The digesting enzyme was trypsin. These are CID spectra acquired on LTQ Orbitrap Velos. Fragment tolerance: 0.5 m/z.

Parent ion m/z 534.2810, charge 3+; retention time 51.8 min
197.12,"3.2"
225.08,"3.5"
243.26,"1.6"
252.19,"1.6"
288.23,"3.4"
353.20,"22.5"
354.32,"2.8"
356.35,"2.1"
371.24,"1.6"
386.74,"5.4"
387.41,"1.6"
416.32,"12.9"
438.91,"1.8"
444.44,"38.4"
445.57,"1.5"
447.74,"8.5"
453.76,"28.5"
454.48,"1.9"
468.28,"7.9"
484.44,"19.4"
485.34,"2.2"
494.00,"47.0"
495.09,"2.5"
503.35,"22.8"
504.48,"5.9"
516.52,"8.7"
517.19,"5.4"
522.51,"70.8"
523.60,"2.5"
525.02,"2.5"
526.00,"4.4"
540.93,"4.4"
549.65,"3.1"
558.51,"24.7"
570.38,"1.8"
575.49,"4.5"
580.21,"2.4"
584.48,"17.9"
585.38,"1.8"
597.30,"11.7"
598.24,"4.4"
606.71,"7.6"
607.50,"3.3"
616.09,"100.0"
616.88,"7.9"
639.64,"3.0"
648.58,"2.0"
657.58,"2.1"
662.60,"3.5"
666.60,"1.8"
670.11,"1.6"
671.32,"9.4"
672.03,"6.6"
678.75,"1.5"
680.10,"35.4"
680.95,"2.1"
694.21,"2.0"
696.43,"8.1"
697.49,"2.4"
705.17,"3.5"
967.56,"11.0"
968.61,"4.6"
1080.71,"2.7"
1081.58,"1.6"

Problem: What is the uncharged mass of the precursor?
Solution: 1599.821 Da, the result of (m/z minus 1.00728) times 3.

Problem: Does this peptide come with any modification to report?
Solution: No modifications to list.

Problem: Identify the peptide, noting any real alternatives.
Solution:
* ELQDEVDRLSQIR [99%]

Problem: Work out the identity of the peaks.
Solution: {"225.08": "b2-H2O+", "288.23": "y2+", "353.20": "b3-H2O+", "354.32": "b3-H2O+ isotope", "371.24": "b3+", "386.74": "y6++", "416.32": "y3+", "444.44": "y7++", "447.74": "y11-H2O+++", "453.76": "y11+++", "468.28": "b4-H2O+", "484.44": "b8-H2O++", "494.00": "y8++", "503.35": "y4+", "504.48": "y4+ isotope", "558.51": "y9++", "584.48": "b10-H2O++", "597.30": "b5-H2O+", "616.09": "y10++", "657.58": "b11++", "671.32": "y11-H2O++ or y11-NH3++", "680.10": "y11++", "696.43": "b6-H2O+", "697.49": "b6-H2O+ isotope", "967.56": "b8-H2O+", "968.61": "b8-H2O+ isotope"}

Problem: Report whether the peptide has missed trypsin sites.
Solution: The enzyme failed to cut after R8, giving a count of 1.

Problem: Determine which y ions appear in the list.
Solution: y2, y3, y4, y6, y7, y8, y9, y10 and y11.